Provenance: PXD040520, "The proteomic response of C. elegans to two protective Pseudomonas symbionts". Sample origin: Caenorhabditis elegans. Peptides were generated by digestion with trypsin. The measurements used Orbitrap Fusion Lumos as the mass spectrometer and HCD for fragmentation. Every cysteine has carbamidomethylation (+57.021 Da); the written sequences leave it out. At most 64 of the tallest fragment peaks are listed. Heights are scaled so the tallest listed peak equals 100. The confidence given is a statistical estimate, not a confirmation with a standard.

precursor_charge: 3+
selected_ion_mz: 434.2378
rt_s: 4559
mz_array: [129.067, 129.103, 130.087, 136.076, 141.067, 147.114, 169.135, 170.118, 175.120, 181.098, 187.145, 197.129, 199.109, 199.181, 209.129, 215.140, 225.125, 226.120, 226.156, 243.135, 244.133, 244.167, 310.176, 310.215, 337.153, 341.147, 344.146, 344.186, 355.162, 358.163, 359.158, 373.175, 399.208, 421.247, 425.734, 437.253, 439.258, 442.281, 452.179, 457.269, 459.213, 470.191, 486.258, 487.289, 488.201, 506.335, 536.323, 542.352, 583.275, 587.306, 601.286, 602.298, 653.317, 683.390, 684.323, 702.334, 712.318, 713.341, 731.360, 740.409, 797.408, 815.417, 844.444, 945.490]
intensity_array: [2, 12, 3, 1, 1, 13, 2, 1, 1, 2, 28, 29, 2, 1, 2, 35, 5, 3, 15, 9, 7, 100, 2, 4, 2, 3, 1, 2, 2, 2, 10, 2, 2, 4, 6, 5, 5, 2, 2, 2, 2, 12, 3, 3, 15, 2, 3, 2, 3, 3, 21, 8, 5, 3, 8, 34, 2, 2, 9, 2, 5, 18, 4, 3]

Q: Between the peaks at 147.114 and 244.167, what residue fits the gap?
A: The interval measures 97.053 and matches proline (P), residue mass 97.053.

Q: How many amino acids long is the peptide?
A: It contains 11 residues.

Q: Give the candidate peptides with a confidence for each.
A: ELLTLEDKDPK
Conf.: 99%

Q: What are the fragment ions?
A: 129.103 is y1-H2O | 130.087 is y1-NH3 | 147.114 is y1 | 215.140 is a2 | 225.125 is b2-H2O | 226.156 is y2-H2O | 243.135 is b2 | 244.167 is y2 | 344.186 is internal-TLE | 355.162 is internal-EDK-H2O | 358.163 is internal-LED | 359.158 is internal-DKD | 373.175 is internal-EDK | 439.258 is b4-H2O | 457.269 is b4 | 459.213 is internal-TLED | 486.258 is internal-LEDK | 487.289 is y4 | 488.201 is internal-EDKD | 731.360 is y6 | 844.444 is y7 | 945.490 is y8
Another precursor seems to contribute: QGFVVYR/2 at m/z 434.74, with 175.120 is y1 | 437.253 is y3 | 536.323 is y4 | 683.390 is y5 | 740.409 is y6